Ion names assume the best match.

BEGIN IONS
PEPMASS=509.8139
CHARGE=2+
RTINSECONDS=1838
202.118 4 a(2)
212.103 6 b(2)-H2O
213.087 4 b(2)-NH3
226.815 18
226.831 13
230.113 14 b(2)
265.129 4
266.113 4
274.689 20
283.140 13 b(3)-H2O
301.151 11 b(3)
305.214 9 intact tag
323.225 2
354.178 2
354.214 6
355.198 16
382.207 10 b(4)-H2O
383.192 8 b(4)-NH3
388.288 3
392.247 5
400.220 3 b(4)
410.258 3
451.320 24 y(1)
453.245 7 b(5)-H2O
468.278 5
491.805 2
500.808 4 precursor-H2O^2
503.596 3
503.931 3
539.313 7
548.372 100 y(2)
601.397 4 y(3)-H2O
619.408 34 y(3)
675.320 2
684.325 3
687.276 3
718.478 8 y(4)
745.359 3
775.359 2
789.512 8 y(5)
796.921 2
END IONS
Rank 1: QTAVAPK(+304.21), near certain, 99%
Cleavages seen: 5 of 6
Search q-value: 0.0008
Observed mass: 1017.613 Da

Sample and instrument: Peptides were generated by digestion with trypsin. The measurements were made on Orbitrap Fusion Lumos.